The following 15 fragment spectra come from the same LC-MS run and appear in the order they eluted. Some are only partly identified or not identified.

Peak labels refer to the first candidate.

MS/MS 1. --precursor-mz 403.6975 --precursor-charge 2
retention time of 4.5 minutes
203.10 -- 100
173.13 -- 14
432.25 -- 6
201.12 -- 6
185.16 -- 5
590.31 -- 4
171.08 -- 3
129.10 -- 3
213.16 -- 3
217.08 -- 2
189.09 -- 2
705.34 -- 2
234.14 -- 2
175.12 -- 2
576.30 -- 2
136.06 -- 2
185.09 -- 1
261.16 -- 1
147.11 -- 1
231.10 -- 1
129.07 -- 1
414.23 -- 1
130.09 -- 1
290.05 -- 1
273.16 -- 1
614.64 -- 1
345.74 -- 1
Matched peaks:
432.25,y4+
590.31,y6+
129.10,y1-H2O+
217.08,b2+
189.09,a2+
705.34,y7+
234.14,y2+
147.11,y1+
414.23,y4-H2O+
130.09,y1-NH3+
Sequence: TDSAPTSK
How sure: 90%
PTMs: none
Theoretical neutral mass: 805.3818 Da

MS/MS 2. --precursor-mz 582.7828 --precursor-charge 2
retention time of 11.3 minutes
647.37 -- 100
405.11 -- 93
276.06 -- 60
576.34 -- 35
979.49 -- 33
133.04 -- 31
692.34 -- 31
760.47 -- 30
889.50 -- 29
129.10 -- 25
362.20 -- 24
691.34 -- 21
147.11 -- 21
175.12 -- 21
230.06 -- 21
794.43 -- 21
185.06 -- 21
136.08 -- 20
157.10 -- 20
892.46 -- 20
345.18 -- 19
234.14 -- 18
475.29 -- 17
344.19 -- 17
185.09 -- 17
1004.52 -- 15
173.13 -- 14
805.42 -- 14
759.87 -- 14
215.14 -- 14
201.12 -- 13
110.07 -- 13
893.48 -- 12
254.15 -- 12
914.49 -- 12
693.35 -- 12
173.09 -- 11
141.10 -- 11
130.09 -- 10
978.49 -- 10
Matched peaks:
647.37,y6+
405.11,b3+
276.06,b2+
576.34,y5+
133.04,a1+
889.50,y8+
129.10,y1-H2O+
362.20,y3+
147.11,y1+
345.18,y3-NH3+
234.14,y2+
475.29,y4+
344.19,y3-H2O+
1004.52,y9+
215.14,int. TI
173.09,int. AT
130.09,y1-NH3+
Sequence: C(cam)DEIATIQSK
How sure: 99%
PTMs: carbamidomethylation on C1
Theoretical neutral mass: 1163.5492 Da

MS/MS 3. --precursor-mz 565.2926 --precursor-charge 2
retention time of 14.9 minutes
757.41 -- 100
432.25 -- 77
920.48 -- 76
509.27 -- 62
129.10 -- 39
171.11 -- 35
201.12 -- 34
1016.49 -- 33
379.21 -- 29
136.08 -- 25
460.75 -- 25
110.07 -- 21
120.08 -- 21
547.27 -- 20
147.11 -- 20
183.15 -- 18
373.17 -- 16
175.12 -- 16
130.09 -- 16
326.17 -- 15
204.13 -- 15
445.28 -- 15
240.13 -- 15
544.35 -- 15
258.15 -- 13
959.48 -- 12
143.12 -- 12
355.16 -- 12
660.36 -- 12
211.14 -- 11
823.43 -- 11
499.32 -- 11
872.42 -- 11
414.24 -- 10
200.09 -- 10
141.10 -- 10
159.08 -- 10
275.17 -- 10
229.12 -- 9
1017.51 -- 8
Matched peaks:
757.41,y7+
432.25,y4+
129.10,y1-H2O+
171.11,b2+
201.12,int. LD-CO
1016.49,y10+
379.21,y7++
547.27,y5+
147.11,y1+
183.15,int. PL-CO
373.17,b4+
130.09,y1-NH3+
326.17,int. DPL
240.13,b3-H2O+
258.15,b3+
959.48,y9+
143.12,a2+
355.16,b4-H2O+
660.36,y6+
211.14,int. PL
414.24,y4-H2O+
229.12,int. LD
Sequence: LGSDPLDPTSK
How sure: 99%
PTMs: none
Theoretical neutral mass: 1128.5663 Da

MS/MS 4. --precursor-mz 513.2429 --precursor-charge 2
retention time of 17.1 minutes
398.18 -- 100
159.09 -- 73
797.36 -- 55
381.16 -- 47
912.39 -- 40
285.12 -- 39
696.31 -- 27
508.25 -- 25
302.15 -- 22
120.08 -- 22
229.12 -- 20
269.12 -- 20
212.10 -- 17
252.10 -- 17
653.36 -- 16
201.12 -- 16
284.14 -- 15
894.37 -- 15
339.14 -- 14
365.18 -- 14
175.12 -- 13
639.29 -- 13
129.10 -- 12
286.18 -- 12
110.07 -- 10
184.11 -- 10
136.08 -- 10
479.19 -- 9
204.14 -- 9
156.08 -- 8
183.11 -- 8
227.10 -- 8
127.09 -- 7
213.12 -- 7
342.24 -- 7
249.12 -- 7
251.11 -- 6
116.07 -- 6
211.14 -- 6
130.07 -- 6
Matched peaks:
797.36,y7+
912.39,y8+
696.31,y6+
508.25,y4+
120.08,immonium F
229.12,b2+
201.12,a2+
894.37,y8-H2O+
175.12,y1+
639.29,y5+
Sequence: IDTGMGFER
How sure: 90%
PTMs: none
Theoretical neutral mass: 1024.4648 Da

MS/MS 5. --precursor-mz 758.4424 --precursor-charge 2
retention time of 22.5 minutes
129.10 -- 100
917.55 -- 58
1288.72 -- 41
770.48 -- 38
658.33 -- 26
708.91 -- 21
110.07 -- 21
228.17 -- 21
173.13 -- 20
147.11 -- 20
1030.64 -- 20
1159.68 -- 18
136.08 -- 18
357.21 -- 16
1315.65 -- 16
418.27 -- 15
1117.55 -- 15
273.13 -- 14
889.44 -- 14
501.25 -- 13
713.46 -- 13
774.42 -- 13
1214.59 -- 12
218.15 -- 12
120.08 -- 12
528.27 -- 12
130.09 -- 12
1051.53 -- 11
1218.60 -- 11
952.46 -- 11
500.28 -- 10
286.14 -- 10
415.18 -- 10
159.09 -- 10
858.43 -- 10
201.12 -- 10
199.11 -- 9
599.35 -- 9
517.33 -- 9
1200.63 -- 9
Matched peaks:
129.10,y1-H2O+
917.55,y9+
1288.72,y12+
770.48,y8+
708.91,y13++
228.17,b2+
147.11,y1+
1030.64,y10+
1159.68,y11+
357.21,b3+
418.27,y4+
713.46,y7+
218.15,y2+
120.08,immonium F
130.09,y1-NH3+
500.28,b9++
201.12,y2-NH3+
Sequence: VKEEIFGPVVTVAK
How sure: 99%
PTMs: none
Theoretical neutral mass: 1514.8708 Da

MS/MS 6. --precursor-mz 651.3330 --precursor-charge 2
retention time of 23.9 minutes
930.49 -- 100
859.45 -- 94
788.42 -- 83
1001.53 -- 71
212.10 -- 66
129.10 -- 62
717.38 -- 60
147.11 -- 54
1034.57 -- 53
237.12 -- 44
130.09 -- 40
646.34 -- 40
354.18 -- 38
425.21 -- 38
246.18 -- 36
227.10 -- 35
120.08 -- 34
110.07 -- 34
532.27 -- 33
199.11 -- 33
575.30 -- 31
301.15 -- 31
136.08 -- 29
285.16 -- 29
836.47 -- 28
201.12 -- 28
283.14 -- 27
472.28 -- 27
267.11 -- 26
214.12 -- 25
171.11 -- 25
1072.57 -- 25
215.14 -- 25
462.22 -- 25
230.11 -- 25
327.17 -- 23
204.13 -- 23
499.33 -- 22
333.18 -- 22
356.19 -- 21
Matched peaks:
930.49,y10+
859.45,y9+
788.42,y8+
1001.53,y11+
212.10,b3-H2O+
129.10,y1-H2O+
717.38,y7+
147.11,y1+
130.09,y1-NH3+
646.34,y6+
354.18,b5-H2O+
425.21,b6-H2O+
575.30,y5+
301.15,b4+
285.16,int. AAAA
201.12,y2-NH3+
283.14,b4-H2O+
214.12,int. AAA
1072.57,y12+
462.22,y4+
230.11,b3+
333.18,y3+
Sequence: GTAAAAAAAALEDAK
How sure: 90%
PTMs: none
Theoretical neutral mass: 1300.6623 Da

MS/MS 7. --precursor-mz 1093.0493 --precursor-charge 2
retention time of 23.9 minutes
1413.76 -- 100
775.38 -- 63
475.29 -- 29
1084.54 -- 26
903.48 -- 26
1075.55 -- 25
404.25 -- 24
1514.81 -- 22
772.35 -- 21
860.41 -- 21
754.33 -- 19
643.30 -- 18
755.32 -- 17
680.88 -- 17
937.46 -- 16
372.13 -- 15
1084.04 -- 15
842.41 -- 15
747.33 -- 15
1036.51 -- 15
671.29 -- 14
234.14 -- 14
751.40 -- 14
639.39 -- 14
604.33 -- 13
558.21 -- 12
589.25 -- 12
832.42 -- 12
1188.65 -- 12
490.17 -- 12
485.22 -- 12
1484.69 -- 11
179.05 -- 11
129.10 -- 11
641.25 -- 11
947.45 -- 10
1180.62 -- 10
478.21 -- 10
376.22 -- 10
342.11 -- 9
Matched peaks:
1413.76,y14+
775.38,y7+
1084.54,p-NH3++
903.48,y8+
1514.81,y15+
772.35,b6+
754.33,b6-H2O+
643.30,a5+
755.32,b6-NH3+
372.13,int. PC(cam)N
1084.04,p-H2O++
1036.51,y19++
671.29,b5+
234.14,y2+
558.21,int. PC(cam)NW
1188.65,y11+
485.22,b4+
129.10,y1-H2O+
478.21,y4+
Sequence: LPC(cam)NWTPGAATIKPTVEDSK
How sure: 90%
PTMs: carbamidomethylation on C3
Theoretical neutral mass: 2184.0885 Da

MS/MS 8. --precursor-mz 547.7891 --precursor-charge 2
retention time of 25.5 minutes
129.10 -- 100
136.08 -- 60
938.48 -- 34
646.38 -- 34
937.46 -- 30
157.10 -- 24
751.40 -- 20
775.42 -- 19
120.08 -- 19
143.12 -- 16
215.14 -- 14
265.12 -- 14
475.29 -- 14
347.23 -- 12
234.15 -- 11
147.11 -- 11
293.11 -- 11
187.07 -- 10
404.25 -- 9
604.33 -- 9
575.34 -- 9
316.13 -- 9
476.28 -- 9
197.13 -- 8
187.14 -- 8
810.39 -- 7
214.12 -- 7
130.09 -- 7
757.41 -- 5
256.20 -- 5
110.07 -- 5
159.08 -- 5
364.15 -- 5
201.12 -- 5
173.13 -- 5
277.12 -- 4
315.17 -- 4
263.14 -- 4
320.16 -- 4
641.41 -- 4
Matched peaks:
129.10,a2+
136.08,immonium Y
938.48,y8+
646.38,y6+
157.10,b2+
775.42,y7+
265.12,int. YE-CO
347.23,y3+
147.11,y1+
293.11,int. YE
575.34,y5+
476.28,y4+
130.09,y1-NH3+
757.41,y7-H2O+
364.15,int. YEA
201.12,int. SL
173.13,int. SL-CO
263.14,int. VY
320.16,b3+
Sequence: GVYEAVESLK
How sure: 99%
PTMs: none
Theoretical neutral mass: 1093.5655 Da

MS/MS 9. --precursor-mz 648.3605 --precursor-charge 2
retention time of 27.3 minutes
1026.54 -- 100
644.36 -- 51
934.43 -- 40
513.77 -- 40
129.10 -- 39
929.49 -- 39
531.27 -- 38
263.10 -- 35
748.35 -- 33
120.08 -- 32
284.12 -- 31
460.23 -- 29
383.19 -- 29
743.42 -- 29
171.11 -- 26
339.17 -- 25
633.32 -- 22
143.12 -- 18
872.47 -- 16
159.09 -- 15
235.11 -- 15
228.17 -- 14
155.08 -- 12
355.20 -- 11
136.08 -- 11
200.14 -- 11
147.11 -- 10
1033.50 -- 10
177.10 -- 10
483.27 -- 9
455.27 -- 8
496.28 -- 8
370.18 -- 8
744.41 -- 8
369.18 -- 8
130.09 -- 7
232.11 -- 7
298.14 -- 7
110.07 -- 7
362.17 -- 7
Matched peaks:
1026.54,y10+
644.36,y6+
513.77,y10++
929.49,y9+
531.27,y5+
284.12,int. PGE
460.23,y4+
383.19,int. VPGE
743.42,y7+
171.11,b2+
143.12,a2+
872.47,y8+
155.08,int. PG
496.28,int. PGEVI
Sequence: GIVPGEVIAPGMR
How sure: 99%
PTMs: none
Theoretical neutral mass: 1294.7067 Da

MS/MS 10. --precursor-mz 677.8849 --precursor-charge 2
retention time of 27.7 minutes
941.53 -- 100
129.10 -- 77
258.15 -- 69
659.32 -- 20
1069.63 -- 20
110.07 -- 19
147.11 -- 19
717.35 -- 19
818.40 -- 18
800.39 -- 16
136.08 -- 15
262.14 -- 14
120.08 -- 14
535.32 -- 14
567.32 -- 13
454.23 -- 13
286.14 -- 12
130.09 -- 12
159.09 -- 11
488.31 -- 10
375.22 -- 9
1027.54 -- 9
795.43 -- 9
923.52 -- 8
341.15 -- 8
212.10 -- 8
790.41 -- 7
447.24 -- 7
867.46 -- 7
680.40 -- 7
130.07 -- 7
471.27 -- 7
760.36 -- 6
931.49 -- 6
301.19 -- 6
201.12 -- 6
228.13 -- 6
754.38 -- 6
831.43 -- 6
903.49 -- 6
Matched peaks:
941.53,y8+
129.10,y1-H2O+
258.15,a2+
1069.63,y9+
147.11,y1+
262.14,y2+
535.32,y9++
567.32,int. PENIL
454.23,int. PENI
286.14,b2+
130.09,y1-NH3+
488.31,y4+
375.22,y3+
923.52,y8-H2O+
341.15,int. PEN
867.46,b7+
680.40,int. PENILL
471.27,y8++
228.13,int. NI
754.38,b6+
Sequence: (cam)-DLKPENILLDK
How sure: 65%

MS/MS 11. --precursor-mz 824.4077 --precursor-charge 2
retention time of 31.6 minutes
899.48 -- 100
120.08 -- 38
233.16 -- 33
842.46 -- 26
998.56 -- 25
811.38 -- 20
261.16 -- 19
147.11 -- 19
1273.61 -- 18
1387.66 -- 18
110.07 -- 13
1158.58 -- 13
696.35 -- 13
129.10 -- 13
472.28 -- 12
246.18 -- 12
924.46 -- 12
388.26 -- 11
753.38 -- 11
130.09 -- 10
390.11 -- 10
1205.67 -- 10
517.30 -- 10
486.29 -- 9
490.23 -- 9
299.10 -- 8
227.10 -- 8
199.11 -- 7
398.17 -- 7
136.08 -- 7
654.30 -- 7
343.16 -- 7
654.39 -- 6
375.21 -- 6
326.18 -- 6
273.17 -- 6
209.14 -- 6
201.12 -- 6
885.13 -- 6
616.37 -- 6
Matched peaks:
899.48,y9+
120.08,immonium F
233.16,a2+
842.46,y8+
998.56,y10+
261.16,b2+
147.11,y1+
1273.61,y12+
1387.66,y13+
1158.58,y11+
129.10,y1-H2O+
246.18,y2+
388.26,y4+
130.09,y1-NH3+
390.11,int. NDC(cam)
517.30,y5+
490.23,b4+
227.10,int. PE
199.11,int. PE-CO
343.16,int. LND
375.21,b3+
616.37,y6+
Sequence: FLNDC(cam)VGPEVEAAVK
How sure: 99%
PTMs: carbamidomethylation on C5
Theoretical neutral mass: 1646.7974 Da

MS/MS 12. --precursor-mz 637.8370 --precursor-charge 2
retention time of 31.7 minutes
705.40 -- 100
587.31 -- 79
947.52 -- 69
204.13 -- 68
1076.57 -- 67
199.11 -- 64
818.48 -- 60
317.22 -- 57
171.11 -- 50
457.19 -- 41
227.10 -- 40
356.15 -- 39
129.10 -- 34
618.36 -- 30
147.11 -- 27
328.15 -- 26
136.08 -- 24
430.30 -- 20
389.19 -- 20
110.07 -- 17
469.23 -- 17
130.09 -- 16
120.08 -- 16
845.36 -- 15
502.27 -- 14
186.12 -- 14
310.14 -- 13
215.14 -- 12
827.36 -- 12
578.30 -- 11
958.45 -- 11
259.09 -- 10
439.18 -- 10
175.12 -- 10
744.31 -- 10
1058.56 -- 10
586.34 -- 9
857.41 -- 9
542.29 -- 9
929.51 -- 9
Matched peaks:
705.40,y7+
587.31,y11++
947.52,y9+
204.13,y2+
1076.57,y10+
199.11,b2+
818.48,y8+
317.22,y3+
171.11,a2+
457.19,b4+
227.10,int. PE
356.15,int. PEE
129.10,y1-H2O+
618.36,y6+
147.11,y1+
328.15,b3+
430.30,y4+
389.19,int. ISGM
469.23,int. PEEI
130.09,y1-NH3+
845.36,b8+
186.12,y2-H2O+
310.14,b3-H2O+
827.36,b8-H2O+
578.30,y11-H2O++
958.45,b9+
259.09,int. EE
439.18,b4-H2O+
1058.56,y10-H2O+
929.51,y9-H2O+
Sequence: TPEEISGMILGK
How sure: 99%
PTMs: none
Theoretical neutral mass: 1273.6588 Da

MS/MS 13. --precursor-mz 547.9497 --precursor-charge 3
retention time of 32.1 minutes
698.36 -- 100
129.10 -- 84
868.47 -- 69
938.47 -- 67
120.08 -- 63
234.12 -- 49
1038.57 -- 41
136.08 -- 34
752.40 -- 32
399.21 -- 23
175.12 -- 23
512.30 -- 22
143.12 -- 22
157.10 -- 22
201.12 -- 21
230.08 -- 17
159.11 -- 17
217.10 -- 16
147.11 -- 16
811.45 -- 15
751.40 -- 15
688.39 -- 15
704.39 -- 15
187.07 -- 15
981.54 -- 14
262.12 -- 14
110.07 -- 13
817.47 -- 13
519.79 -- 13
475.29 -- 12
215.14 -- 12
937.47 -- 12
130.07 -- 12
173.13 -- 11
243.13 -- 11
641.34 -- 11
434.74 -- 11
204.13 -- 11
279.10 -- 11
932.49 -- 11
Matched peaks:
698.36,y6+
868.47,y8+
120.08,immonium F
234.12,a2+
1038.57,y10+
399.21,y3+
175.12,y1+
512.30,y4+
201.12,int. IS
230.08,int. ND
811.45,y7+
187.07,int. GE
981.54,y9+
262.12,b2+
110.07,immonium H
519.79,y10++
215.14,int. EI-CO
173.13,int. IS-CO
243.13,int. EI
641.34,y5+
434.74,y8++
Sequence: NFNDIGLGIGEISHR
How sure: 99%
PTMs: none
Theoretical neutral mass: 1640.8271 Da

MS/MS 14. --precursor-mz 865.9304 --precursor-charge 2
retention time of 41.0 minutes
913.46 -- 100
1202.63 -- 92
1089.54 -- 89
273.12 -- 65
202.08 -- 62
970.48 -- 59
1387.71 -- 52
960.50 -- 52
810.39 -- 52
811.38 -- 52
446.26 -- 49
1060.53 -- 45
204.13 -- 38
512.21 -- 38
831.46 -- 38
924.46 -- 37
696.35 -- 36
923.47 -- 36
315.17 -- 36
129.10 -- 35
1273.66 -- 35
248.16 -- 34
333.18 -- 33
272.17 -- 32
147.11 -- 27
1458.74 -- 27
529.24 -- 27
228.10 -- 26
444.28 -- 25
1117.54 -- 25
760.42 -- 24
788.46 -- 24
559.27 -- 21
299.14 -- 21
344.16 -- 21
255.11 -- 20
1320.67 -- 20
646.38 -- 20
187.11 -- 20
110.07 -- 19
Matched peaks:
1202.63,y11+
1089.54,y10+
273.12,b3+
202.08,b2+
1387.71,y13+
960.50,y9+
446.26,y4+
204.13,y2+
512.21,b6-NH3+
831.46,y8+
315.17,y3-H2O+
129.10,y1-H2O+
1273.66,y12+
333.18,y3+
147.11,y1+
1458.74,y14+
529.24,b6+
760.42,y7+
344.16,b4+
255.11,b3-H2O+
646.38,y6+
187.11,y2-NH3+
Sequence: NSAANALEEANSIIEGK
How sure: 99%
PTMs: none
Theoretical neutral mass: 1729.8483 Da

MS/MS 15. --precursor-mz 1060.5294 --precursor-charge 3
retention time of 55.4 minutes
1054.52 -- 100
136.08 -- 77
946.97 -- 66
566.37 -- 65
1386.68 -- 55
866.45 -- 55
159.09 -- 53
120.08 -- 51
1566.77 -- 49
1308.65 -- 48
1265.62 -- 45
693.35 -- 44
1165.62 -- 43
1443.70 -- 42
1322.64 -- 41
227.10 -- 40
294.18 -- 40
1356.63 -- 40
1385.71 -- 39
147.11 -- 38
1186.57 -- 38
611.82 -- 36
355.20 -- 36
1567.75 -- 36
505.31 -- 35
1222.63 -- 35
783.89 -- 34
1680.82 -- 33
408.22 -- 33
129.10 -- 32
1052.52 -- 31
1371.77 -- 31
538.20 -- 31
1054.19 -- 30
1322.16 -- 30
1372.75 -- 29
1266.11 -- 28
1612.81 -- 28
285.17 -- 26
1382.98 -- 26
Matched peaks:
1054.52,p-H2O+++
136.08,immonium Y
866.45,b8+
159.09,immonium W
120.08,immonium F
693.35,b12++
1165.62,b10+
1443.70,b25++
294.18,y2+
1385.71,b12+
147.11,y1+
611.82,b11++
1567.75,y13+
1222.63,b11+
129.10,y1-H2O+
1052.52,b9+
1612.81,b14+
285.17,b2+
Sequence: QRPGQGLEWIGYINPGNGYTKYNEKFK plus a sodium ion in place of a proton (+21.982 Da), site not determined
How sure: 40%

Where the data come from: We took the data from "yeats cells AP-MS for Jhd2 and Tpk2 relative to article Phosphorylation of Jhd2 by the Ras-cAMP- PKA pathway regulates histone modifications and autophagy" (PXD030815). The sample was sourced from Saccharomyces cerevisiae. Conditions of this sample: material: affinity-purified protein complexes from cell lysate; medium: YPD rich medium; time: grown to OD600 1.0; extract: anti-FLAG or IgG bead affinity purification, on-bead trypsin digest. Digested with trypsin. Spectra were recorded on Q Exactive HF using HCD fragmentation.